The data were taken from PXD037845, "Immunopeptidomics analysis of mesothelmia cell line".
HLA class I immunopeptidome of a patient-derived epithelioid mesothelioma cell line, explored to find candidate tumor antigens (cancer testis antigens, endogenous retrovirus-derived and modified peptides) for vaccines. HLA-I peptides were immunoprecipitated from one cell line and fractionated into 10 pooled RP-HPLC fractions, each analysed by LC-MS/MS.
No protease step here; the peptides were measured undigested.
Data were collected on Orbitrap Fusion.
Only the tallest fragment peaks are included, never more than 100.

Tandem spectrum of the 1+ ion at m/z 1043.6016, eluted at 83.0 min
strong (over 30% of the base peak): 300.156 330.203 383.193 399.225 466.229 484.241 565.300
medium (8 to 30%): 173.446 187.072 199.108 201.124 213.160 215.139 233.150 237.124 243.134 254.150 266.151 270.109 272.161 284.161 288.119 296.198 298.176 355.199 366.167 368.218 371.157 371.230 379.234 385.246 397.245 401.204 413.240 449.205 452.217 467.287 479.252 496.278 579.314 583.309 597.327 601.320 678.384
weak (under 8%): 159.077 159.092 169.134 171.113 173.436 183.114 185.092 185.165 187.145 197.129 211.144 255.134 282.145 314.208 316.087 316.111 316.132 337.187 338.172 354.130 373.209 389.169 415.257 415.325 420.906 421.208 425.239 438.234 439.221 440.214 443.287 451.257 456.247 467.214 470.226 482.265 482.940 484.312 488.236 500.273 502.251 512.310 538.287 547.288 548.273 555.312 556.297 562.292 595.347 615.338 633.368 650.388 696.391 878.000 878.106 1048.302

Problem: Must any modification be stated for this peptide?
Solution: No, none.

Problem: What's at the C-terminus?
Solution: Leucine or isoleucine, symbol L/I.

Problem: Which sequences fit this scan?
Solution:
1) GEIVTTIPTI - 0.99

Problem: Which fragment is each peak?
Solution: 233.150 -> y2, 330.203 -> y3, 443.287 -> y4, 187.072 -> b2, 300.156 -> b3, 399.225 -> b4, 500.273 -> b5, 601.320 -> b6, 215.139 -> y2-H2O, 482.265 -> b5-H2O, 583.309 -> b6-H2O, 696.391 -> b7-H2O, 159.077 -> a2, 272.161 -> a3, 371.230 -> a4, 296.198 -> int. IVT-H2O, 314.208 -> int. IVT, 413.240 -> int. TTIP, 415.257 -> int. IVTT

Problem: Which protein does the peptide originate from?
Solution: ADP-ribosylation factor 1 (ARF1, P84077), residues 40 to 49 (not unique: other genes encoding it, 3).

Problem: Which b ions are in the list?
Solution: b2, b3, b4, b5 and b6.